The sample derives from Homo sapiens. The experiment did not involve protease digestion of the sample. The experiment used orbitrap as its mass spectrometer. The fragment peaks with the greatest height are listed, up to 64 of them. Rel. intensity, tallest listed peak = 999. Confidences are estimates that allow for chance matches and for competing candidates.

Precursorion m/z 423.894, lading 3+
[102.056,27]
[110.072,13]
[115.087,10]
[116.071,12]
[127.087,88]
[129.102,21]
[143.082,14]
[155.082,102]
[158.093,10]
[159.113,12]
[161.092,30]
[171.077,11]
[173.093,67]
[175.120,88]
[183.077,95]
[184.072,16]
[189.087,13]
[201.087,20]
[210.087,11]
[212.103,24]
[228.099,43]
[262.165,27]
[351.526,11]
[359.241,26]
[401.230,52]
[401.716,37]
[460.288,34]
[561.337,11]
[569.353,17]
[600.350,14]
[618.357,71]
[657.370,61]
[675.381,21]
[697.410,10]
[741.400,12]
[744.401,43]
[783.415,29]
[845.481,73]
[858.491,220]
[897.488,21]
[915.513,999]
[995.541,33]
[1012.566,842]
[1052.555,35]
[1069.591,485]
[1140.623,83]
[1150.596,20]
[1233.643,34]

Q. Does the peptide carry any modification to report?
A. No.

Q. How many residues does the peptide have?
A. 13 residues in total.

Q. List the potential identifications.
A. EAGPGGSQGRVVR
Assignment confidence: confident

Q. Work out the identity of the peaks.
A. 102.056 a1, 127.087 internal GP-CO, 155.082 internal GP, 158.093 y1-NH3, 173.093 a2, 175.120 y1, 183.077 b2-H2O, 201.087 b2, 212.103 internal GPG, 569.353 y5-NH3, 697.410 y6-NH3, 858.491 y8, 915.513 y9, 995.541 y10-NH3, 1012.566 y10, 1052.555 y11-NH3, 1069.591 y11, 1140.623 y12